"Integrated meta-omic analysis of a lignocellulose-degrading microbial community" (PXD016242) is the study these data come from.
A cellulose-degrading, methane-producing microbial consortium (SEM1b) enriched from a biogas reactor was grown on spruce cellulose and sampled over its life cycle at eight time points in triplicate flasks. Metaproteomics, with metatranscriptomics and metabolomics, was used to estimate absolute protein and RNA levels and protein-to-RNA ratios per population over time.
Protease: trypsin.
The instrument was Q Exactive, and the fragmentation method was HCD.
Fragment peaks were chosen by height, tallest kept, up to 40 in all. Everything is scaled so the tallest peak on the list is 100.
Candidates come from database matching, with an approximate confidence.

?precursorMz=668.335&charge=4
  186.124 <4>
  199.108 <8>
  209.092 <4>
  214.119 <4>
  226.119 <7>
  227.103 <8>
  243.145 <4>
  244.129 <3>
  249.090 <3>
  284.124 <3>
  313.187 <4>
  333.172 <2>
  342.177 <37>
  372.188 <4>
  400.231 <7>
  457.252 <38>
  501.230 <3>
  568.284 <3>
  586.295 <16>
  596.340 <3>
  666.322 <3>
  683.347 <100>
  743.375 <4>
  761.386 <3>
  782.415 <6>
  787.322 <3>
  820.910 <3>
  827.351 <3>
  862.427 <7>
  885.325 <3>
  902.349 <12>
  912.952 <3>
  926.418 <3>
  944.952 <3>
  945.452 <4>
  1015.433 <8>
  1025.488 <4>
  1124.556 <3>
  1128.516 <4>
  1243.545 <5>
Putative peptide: NKEEN(deam)GNDLIDKIGVTM(ox)VPEGPAGR
P(correct): 80%
Other possibilities: NKEENGN(deam)DLIDKIGVTM(ox)VPEGPAGR - 20%
Species: Acetivibrio thermocellus
Neutral mass: 2669.311 Da
Fragment ions (top candidate):
mz,ion
683.35,y7
457.25,y5
342.18,y7++
586.30,y6
902.35,b8
199.11,internal PE-CO
227.10,internal PE
1015.43,b9
862.43,b16-H2O++
226.12,b2-NH3
400.23,y4
782.42,y8
1243.55,b11
243.15,b2
945.45,b17++ isotope
1128.52,b10
372.19,b3
209.09,internal PE-H2O
284.12,internal PEG
944.95,b17++
568.28,y6-H2O
501.23,b4
249.09,internal TM(ox)
787.32,b7
666.32,y7-NH3
244.13,internal DK
885.33,b8-NH3
820.91,b15++
333.17,y7-H2O++